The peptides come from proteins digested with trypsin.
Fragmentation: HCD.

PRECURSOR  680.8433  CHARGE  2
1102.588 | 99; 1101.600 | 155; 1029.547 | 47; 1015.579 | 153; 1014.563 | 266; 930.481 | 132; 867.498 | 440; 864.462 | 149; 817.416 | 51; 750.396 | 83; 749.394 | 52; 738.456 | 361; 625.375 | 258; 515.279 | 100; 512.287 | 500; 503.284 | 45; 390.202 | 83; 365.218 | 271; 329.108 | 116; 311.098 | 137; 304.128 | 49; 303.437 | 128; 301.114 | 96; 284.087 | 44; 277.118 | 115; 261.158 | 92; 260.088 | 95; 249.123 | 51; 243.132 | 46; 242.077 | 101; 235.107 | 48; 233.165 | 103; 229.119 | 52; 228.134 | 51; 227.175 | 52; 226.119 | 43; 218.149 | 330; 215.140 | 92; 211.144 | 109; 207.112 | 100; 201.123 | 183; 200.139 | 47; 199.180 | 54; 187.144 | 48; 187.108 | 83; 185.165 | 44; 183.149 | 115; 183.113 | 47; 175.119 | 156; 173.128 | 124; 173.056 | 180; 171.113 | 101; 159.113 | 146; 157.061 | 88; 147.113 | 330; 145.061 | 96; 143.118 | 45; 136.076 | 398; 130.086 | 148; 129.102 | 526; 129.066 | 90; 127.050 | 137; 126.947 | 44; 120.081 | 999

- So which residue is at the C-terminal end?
  K = lysine.

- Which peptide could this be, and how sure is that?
  GDSSFELIFFAK - near certain

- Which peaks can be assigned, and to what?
  147.113 is y1, 218.149 is y2, 365.218 is y3, 512.287 is y4, 625.375 is y5, 738.456 is y6, 867.498 is y7, 1014.563 is y8, 1101.600 is y9, 173.056 is b2, 260.088 is b3, 129.102 is y1-H2O, 130.086 is y1-NH3, 200.139 is y2-H2O, 201.123 is y2-NH3, 242.077 is b3-H2O, 329.108 is b4-H2O, 145.061 is a2, 199.180 is int LI-CO, 207.112 is int SF-CO, 215.140 is int EL-CO, 227.175 is int LI, 233.165 is int IF-CO, 235.107 is int SF, 243.132 is int EL, 249.123 is int FE-CO, 261.158 is int IF, 277.118 is int FE, 390.202 is int FEL, 503.284 is int FELI, 120.081 is immonium F